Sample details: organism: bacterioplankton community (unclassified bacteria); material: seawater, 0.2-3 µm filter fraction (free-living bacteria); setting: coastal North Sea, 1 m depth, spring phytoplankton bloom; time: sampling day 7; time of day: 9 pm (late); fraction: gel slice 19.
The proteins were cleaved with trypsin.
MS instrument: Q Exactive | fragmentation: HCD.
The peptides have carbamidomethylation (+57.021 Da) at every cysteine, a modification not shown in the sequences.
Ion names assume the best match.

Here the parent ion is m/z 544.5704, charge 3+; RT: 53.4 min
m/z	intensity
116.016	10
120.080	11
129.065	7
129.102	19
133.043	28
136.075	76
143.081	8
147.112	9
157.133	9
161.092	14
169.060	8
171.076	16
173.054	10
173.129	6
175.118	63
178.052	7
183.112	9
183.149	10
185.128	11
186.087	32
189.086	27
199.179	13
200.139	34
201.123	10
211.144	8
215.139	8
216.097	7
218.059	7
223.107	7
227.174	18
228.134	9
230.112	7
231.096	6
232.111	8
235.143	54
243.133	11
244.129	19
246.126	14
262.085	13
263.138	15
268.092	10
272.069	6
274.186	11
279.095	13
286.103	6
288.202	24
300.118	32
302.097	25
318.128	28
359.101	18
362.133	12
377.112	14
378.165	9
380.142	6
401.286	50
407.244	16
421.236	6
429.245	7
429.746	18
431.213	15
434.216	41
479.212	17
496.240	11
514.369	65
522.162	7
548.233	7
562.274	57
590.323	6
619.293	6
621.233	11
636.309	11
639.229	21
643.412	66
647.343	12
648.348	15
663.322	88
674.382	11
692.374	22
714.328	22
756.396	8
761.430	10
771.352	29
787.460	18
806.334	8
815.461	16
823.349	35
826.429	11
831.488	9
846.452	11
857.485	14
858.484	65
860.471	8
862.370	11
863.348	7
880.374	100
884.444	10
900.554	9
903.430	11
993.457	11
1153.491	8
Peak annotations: y1 (175.118); y2 (274.186); y3 (434.216); y4 (562.274); y5 (663.322); y6 (823.349); y7 (880.374); y8 (993.457); y9 (1153.491); b2 (263.138); b3 (378.165); b4 (479.212); y7-18 (862.370); y7-17 (863.348); b5-18 (621.233); a2 (235.143); int. DTC-18 (359.101); int. YDT-18 (362.133); int. DTC (377.112); int. YDT (380.142); imm C(cam) (133.043); imm Y (136.075)
Proposed sequence: VYDTCIGCTQCVR
Estimated probability: 99%
Calculated mass: 1630.6902 Da
Matched intensity: 37%
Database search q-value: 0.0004
Precursor neutral mass: 1630.689 Da
Order not fixed by the main ion series: V1-Y2